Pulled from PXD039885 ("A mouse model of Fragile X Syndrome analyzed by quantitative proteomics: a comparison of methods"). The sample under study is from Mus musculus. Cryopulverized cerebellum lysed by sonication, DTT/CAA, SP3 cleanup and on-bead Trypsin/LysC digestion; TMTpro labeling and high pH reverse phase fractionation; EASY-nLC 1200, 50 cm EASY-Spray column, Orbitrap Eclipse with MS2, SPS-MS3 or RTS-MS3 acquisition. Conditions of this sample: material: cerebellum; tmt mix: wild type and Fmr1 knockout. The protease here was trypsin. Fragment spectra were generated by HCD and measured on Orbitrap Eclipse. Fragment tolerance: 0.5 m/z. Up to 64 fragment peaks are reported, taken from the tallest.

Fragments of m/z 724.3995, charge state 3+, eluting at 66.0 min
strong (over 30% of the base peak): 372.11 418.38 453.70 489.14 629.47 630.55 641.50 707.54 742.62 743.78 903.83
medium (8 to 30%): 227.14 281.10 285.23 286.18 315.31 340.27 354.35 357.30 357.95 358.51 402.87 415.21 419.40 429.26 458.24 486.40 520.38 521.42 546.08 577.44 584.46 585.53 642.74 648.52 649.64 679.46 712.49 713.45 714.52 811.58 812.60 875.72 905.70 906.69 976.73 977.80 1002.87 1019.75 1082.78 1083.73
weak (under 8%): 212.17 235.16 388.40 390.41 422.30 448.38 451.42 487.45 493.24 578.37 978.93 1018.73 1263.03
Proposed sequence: (+304.21)-IPNIYAIGDVVAGPM(+15.99)LAH - 99%
PTMs: a TMTpro tag on the N-terminus and oxidation on M15 | Bonds covered: 12 of 17 | From protein: Dihydrolipoyl dehydrogenase, mitochondrial (Dld, O08749) | Location: 347-364 | Protein's organism: Mus musculus | Precursor neutral mass: 2170.177 Da | Residues the ladder does not order: P2-N3, G8-V10, P14-M15, A17-H18
Identified fragments: 372.11 b4++; 489.14 b6++; 742.62 b4+; 629.47 b3+; 418.38 b1+; 641.50 y6+; 976.73 b6+; 905.70 b5+; 712.49 y7+; 419.40 b1+ iso1; 584.46 y5+; 227.14 y2+; 811.58 y8+; 1082.78 y11+; 340.27 y3+; 390.41 a1+